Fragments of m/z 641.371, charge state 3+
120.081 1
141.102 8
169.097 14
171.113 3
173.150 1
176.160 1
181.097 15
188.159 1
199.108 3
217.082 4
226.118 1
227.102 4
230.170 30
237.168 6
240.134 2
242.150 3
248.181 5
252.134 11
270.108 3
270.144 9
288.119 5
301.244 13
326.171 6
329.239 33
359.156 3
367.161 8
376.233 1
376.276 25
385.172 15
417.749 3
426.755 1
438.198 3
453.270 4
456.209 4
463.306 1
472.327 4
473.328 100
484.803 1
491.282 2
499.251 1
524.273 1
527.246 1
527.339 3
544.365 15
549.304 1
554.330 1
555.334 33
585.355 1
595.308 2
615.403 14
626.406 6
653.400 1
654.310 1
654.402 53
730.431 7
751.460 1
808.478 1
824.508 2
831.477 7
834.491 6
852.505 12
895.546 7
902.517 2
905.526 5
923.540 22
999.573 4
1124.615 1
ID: [TMT6plex]-VPEVPTAPATDAAPK[TMT6plex] (99%)
Modifications: a TMT 6/10/11-plex tag on the N-terminus and a TMT 6/10/11-plex tag on K15
Bonds covered: 13 of 14
Source protein: Septin-9 (SEPTIN9, Q9UHD8)
Residues: 172-186
Neutral mass: 1921.091 Da
Identified fragments:
| m/z | ion |
|---|---|
| 141.102 | internal AP-28 |
| 169.097 | internal AP |
| 171.113 | internal PT-28 |
| 181.097 | internal PT-18 |
| 199.108 | internal PT |
| 217.082 | internal TD |
| 227.102 | internal PE |
| 230.170 | cleaved tag |
| 237.168 | y2(2+) |
| 240.134 | internal APA |
| 252.134 | internal PTA-18 |
| 270.108 | internal ATD-18 |
| 270.144 | internal PTA |
| 288.119 | internal ATD |
| 301.244 | a1 |
| 326.171 | internal PEV |
| 329.239 | b1 |
| 359.156 | internal ATDA |
| 376.276 | y1 |
| 385.172 | internal PATD |
| 456.209 | internal PATDA |
| 473.328 | y2 |
| 491.282 | y8-18(2+) |
| 524.273 | internal PEVPT |
| 527.246 | internal PATDAA |
| 527.339 | a3 |
| 544.365 | y3 |
| 555.334 | b3 |
| 595.308 | internal PEVPTA |
| 615.403 | y4 |
| 626.406 | a4 |
| 654.402 | b4 |
| 730.431 | y5 |
| 751.460 | b5 |
| 824.508 | a6 |
| 831.477 | y6 |
| 834.491 | b6-18 |
| 852.505 | b6 |
| 895.546 | a7 |
| 902.517 | y7 |
| 905.526 | b7-18 |
| 923.540 | b7 |
| 999.573 | y8 |

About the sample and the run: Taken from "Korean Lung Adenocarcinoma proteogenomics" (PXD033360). Species: Homo sapiens. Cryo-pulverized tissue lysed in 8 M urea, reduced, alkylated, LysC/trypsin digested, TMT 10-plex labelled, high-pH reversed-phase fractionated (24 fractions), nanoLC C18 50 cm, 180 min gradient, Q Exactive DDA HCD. Sample conditions: material: lung tissue; clinical group: never-smoker lung adenocarcinoma without EGFR or ALK alteration; extract: tryptic peptides, high-pH reversed-phase fraction, global proteome; fraction: 14. Digestion: trypsin. Mass spectrometer Q Exactive, fragmentation HCD.